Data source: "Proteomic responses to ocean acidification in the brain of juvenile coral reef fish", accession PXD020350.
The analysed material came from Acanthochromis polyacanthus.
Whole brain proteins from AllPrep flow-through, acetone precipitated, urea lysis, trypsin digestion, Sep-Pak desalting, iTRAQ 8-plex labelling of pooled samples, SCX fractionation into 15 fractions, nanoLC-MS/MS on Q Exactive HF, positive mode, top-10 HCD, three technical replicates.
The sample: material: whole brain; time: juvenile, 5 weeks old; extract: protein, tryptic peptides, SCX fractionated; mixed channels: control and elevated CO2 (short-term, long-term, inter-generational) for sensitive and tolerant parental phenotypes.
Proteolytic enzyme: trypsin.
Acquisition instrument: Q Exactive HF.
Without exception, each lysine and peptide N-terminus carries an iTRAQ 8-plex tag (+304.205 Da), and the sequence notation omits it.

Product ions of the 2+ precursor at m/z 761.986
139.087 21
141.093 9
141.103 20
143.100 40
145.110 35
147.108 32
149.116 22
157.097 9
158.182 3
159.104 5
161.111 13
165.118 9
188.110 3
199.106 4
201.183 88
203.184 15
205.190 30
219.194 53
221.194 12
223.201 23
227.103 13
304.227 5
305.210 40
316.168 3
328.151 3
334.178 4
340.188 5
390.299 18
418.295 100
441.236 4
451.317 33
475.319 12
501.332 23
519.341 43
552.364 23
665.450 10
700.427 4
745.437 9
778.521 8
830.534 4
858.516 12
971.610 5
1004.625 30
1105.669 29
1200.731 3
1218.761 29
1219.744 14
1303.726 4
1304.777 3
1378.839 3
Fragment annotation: y1+ +K at 451.317, y2+ +T at 552.364, y3+ +L at 665.450, y4+ +L at 778.521, y6+ +PE at 1004.625, y7+ +T at 1105.669, b1+ +I at 418.295, b2+ +T at 519.341, b4+ +PE at 745.437, b5+ +L at 858.516, b6+ +L at 971.610, b2-H2O+ at 501.332, a1+ at 390.299, internal-TPE at 328.151, internal-TPEL at 441.236, intact tag at 305.210
Top candidate: ITPELLTK
Match confidence: confident
Other possibilities: -
Elemental formula: C56[13C]14H123N15[15N]2O19; Theoretical neutral mass: 1521.9592 Da; Intensity explained: 42%; Bond coverage: 6 of 7; Neutral mass: 1521.957 Da; Stretches of unproven order: P3-E4